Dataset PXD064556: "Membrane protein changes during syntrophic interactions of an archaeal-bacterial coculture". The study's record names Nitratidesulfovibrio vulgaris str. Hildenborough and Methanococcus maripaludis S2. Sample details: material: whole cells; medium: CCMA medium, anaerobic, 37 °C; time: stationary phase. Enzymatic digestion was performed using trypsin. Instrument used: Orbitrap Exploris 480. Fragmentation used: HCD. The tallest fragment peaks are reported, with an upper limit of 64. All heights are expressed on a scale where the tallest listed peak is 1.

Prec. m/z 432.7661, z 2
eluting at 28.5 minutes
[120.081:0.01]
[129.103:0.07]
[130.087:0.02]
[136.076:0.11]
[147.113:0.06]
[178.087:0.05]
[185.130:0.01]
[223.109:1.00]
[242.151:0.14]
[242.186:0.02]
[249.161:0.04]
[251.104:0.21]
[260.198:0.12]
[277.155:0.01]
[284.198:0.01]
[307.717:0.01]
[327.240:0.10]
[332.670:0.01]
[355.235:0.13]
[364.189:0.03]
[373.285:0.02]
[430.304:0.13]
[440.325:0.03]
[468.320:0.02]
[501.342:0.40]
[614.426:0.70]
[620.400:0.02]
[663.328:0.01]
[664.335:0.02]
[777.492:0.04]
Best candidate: SYIAGLLK
Confidence in the match: 0.99
Not ruled out: none in contention
Mods: none
Elemental formula: C41H69N9O11
Theoretical neutral mass: 863.5117 Da
Error: +6.9 ppm
Matched intensity: 92%
Bond coverage: 7 of 7
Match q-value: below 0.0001
From protein: Glutamine synthetase, type I (glnA, Q725N2)
Species: Nitratidesulfovibrio vulgaris
Observed mass: 863.518 Da
Order taken from the database: none
What each peak is:
[120.081:0.01] ?
[129.103:0.07] y(1)-18
[130.087:0.02] y(1)-17
[136.076:0.11] imm. Y
[147.113:0.06] y(1)
[178.087:0.05] ?
[185.130:0.01] internal IA
[223.109:1.00] a(2)
[242.151:0.14] internal IAG
[242.186:0.02] y(2)-18
[249.161:0.04] internal YI-28
[251.104:0.21] b(2)
[260.198:0.12] y(2)
[277.155:0.01] internal YI
[284.198:0.01] internal GLL
[307.717:0.01] y(6)^2
[327.240:0.10] ?
[332.670:0.01] ?
[355.235:0.13] internal IAGL
[364.189:0.03] b(3)
[373.285:0.02] y(3)
[430.304:0.13] y(4)
[440.325:0.03] ?
[468.320:0.02] ?
[501.342:0.40] y(5)
[614.426:0.70] y(6)
[620.400:0.02] ?
[663.328:0.01] ?
[664.335:0.02] ?
[777.492:0.04] y(7)